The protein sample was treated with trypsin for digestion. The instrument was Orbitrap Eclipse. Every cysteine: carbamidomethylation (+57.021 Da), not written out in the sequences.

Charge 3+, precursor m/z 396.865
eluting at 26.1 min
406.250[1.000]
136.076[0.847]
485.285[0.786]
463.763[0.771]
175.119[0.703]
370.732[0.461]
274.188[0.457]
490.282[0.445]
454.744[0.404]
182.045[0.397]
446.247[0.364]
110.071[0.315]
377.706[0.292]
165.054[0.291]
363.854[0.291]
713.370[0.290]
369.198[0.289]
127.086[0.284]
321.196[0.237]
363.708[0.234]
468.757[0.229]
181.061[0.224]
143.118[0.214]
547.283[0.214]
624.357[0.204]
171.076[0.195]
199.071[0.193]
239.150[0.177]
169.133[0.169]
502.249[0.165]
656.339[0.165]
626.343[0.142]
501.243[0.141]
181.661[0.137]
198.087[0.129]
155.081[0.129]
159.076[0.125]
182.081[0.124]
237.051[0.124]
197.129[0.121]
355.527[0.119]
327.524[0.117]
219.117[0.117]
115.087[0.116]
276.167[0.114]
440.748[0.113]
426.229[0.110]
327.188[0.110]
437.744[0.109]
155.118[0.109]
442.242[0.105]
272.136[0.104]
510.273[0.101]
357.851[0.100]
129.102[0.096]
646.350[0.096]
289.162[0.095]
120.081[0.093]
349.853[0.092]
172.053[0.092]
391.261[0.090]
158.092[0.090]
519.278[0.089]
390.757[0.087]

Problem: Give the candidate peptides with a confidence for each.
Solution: DM(ox)DAVRPVNR 0.99

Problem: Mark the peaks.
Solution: 175.119: y1; 289.162: y2; 485.285: y4; 321.196: y5^2; 370.732: y6^2; 406.250: y7^2; 463.763: y8^2; 158.092: y1-NH3; 272.136: y2-NH3; 624.357: y5-NH3; 199.071: b2-CH4SO; 442.242: internal DAVR

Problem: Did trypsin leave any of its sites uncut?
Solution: Missed sites: 0.